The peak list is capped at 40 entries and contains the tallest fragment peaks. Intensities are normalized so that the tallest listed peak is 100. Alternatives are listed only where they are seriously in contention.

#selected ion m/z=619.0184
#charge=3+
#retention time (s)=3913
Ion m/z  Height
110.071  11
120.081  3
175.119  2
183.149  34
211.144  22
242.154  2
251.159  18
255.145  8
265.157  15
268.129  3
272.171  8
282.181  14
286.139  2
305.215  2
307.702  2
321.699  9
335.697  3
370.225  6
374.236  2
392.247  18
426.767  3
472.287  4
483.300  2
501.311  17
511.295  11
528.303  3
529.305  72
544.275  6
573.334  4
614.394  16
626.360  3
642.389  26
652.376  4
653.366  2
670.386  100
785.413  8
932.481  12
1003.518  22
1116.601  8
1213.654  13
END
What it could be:
#1 [TMTpro]-SHIPLAFDPTSIPR (99%)
Modifications: a TMTpro tag on the N-terminus; Chemical formula: C79[13C]7H136N20[15N]2O23; Monoisotopic mass: 1854.0324 Da; Precursor error: +0.5 ppm; Protein: Nuclear receptor corepressor 2 (NCOR2, Q9Y618); Protein positions: 1626-1639; Protein's organism: Homo sapiens
Peak annotations: 110.071 [imm. H] | 120.081 [imm. F] | 175.119 [y1] | 183.149 [internal IP-CO] | 211.144 [internal IP] | 255.145 [y2-NH3] | 265.157 [b2++] | 268.129 [internal PTS-H2O] | 272.171 [y2] | 282.181 [internal PLA] | 286.139 [internal PTS] | 305.215 [cleaved tag] | 321.699 [b3++] | 335.697 [y6++] | 370.225 [b4++] | 392.247 [b1] | 426.767 [b5++] | 472.287 [y4] | 501.311 [a2] | 511.295 [b2-H2O] | 529.305 [b2] | 544.275 [internal PLAFD] | 573.334 [y5] | 614.394 [a3] | 642.389 [b3] | 652.376 [y6-H2O] | 653.366 [y6-NH3] | 670.386 [y6] | 785.413 [y7] | 932.481 [y8] | 1003.518 [y9] | 1116.601 [y10] | 1213.654 [y11]

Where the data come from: The sample was taken from Homo sapiens. Experimental condition: material: cells. Cleaved with trypsin. Tandem mass spectra were obtained by HCD.